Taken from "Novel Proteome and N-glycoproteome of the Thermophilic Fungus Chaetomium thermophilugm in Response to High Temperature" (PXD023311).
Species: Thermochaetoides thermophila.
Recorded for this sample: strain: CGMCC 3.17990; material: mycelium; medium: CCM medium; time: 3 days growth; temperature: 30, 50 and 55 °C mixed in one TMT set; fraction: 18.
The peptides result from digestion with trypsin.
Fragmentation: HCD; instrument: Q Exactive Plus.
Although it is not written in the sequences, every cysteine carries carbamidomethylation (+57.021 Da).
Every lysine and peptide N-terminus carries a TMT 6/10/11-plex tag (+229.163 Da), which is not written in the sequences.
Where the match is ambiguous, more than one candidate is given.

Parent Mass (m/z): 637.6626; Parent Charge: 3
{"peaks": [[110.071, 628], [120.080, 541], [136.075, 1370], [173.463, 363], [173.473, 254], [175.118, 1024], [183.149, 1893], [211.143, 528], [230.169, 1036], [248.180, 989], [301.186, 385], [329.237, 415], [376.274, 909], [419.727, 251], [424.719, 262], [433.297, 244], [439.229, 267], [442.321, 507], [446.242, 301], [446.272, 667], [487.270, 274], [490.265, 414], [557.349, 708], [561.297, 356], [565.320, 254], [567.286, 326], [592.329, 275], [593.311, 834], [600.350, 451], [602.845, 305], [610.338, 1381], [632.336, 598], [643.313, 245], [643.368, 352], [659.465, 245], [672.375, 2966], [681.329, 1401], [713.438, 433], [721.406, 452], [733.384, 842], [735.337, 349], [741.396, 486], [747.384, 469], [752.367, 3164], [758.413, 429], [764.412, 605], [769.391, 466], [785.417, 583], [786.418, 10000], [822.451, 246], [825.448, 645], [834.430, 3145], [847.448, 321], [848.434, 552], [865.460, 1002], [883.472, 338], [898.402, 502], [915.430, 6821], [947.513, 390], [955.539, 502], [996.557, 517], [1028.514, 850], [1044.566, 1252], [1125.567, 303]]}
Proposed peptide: VLDDNPLYANQTYR - firm
Monoisotopic mass: 1909.9737 Da | Error: -4.0 ppm | Cleavages seen: 12 of 13 | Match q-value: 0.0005 | Source protein: Small conjugating protein ligase-like protein (CTHT_0057760, G0SCM5) | Location: 42-55 | Protein's organism: Chaetomium thermophilum
Assigned peaks: 136.075 = imm(Y) | 175.118 = y1 | 183.149 = int PL-28 | 211.143 = int PL | 230.169 = whole tag | 329.237 = b1 | 439.229 = y3 | 442.321 = b2 | 557.349 = b3 | 567.286 = y4 | 672.375 = b4 | 681.329 = y5 | 735.337 = y12^2 | 752.367 = y6 | 769.391 = b5-17 | 786.418 = b5 | 865.460 = b6-18 | 883.472 = b6 | 898.402 = y7-17 | 915.430 = y7 | 996.557 = b7 | 1028.514 = y8 | 1125.567 = y9